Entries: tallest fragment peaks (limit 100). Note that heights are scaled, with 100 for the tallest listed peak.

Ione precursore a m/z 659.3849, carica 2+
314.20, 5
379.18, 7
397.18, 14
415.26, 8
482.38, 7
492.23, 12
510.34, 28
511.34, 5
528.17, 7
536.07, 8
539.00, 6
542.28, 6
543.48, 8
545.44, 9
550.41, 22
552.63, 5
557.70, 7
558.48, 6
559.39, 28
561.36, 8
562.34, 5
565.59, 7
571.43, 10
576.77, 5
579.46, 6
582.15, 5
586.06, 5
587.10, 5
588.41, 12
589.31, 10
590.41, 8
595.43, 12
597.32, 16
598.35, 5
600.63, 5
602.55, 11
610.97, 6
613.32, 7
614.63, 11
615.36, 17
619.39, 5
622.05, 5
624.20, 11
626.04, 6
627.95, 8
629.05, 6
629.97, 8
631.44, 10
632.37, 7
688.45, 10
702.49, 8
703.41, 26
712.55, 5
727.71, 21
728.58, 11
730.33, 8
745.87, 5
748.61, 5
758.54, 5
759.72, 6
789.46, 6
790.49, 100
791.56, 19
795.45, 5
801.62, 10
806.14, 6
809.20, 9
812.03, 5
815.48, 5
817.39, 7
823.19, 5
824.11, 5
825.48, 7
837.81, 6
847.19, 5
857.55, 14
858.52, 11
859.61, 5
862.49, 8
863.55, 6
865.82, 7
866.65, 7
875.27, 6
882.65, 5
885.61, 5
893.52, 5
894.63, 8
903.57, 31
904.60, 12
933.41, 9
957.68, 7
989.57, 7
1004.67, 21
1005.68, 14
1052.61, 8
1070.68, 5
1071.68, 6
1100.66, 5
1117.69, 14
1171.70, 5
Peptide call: SILTISDNLITK (confidence 99%)
Modified residues: none | Calculated monoisotopic mass: 1316.7551 Da | Share of listed intensity explained: 42% | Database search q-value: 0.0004 | From protein: Uridine phosphorylase (deoD, Q601A5) | Location: 198-209 | Organism: Mesomycoplasma hyopneumoniae | Cleavage: one end was not made by the enzyme
Identified fragments: 790.49 is y7+; 903.57 is y8+; 559.39 is y10++; 510.34 is b5-H2O+; 703.41 is y6+; 1004.67 is y9+; 791.56 is y7+ iso1; 615.36 is b6+; 597.32 is b6-H2O+; 1117.69 is y10+; 1005.68 is y9+ iso1; 904.60 is y8+ iso1; 588.41 is y5+; 571.43 is y5-NH3+; 415.26 is b4+; 1052.61 is b10-H2O+; 957.68 is b9+; 1100.66 is y10-NH3+; 511.34 is b5-H2O+ iso1; 1171.70 is b11+; 1070.68 is b10+; 314.20 is b3+; 885.61 is y8-H2O+; 598.35 is b6-H2O+ iso1

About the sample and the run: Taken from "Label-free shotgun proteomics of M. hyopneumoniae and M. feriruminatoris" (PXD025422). Species in the dataset: Mesomycoplasma hyopneumoniae 232 and Mycoplasma feriruminatoris. Sample details: strain: 232; material: cells; medium: Hayflick medium without glucose with 0.5% sodium pyruvate; time: 48 h growth. The protein sample was treated with trypsin for digestion. Fragmentation: CID; instrument: LTQ Orbitrap Velos. MS2 resolution: low (0.5 m/z tolerance).